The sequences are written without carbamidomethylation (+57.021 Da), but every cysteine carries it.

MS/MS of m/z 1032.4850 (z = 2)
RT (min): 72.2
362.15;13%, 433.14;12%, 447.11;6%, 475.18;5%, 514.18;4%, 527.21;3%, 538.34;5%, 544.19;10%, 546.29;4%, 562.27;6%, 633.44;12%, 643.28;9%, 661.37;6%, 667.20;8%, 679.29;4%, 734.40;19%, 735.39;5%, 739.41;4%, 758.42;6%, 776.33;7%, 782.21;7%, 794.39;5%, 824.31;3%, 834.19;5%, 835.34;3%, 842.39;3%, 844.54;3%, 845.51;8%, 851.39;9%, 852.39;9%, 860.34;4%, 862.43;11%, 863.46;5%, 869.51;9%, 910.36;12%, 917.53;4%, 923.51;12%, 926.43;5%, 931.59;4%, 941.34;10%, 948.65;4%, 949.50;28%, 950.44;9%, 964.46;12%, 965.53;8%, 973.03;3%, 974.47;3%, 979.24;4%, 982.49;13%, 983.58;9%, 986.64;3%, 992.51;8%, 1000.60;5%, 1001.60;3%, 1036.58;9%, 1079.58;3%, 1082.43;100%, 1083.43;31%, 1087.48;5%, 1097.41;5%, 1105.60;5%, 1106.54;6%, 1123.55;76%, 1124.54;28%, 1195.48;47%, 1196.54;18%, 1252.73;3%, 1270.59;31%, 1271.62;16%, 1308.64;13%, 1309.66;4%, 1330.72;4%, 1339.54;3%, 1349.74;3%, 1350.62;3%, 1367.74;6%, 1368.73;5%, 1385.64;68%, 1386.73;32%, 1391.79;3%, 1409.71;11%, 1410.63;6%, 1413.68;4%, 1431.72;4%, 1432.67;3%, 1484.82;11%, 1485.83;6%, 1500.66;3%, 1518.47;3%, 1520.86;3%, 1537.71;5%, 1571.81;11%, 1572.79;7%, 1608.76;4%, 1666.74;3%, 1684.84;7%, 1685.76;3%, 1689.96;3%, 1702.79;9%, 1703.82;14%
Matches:
#1 ETDFSVDFSSSQTSLASQK - 90%
Chemical formula: C87H134N22O36
Error: +10.8 ppm
Protein match: P146 adhesin like-protein, p97 paralog (p146, Q5ZZM3)
Protein's organism: Mesomycoplasma hyopneumoniae
Measured neutral mass: 2062.955 Da
Identified fragments: y3 362.15, y4 433.14, b4-H2O 475.18, y5 546.29, y6 633.44, b6-H2O 661.37, b6 679.29, y7 734.40, y7 isotope 735.39, b7-H2O 776.33, b7 794.39, y8-H2O 844.54, y8-NH3 845.51, y8 862.43, y8 isotope 863.46, y17 2+ 917.53, b8-H2O 923.51, b8 941.34, y9 949.50, y9 isotope 950.44, y10 1036.58, a10 1087.48, b10-H2O 1097.41, y11-H2O 1105.60, y11-NH3 1106.54, y11 1123.55, y11 isotope 1124.54, y12 1270.59, y12 isotope 1271.62, y13 1385.64, y13 isotope 1386.73, b13 1431.72, b13 isotope 1432.67, y14 1484.82, y14 isotope 1485.83, b14-H2O 1500.66, y15 1571.81, y15 isotope 1572.79, b16 1702.79

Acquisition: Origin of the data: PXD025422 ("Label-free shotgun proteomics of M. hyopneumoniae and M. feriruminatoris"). Species listed for the study: Mesomycoplasma hyopneumoniae 232 and Mycoplasma feriruminatoris. Recorded for this sample: strain: 232; material: cells; medium: Hayflick medium without glucose with 0.5% sodium pyruvate; time: 48 h growth. The protease used was trypsin. The instrument in this experiment was LTQ Orbitrap Velos; ions were fragmented by CID. Low-resolution MS/MS; allow 0.5 m/z on fragment masses.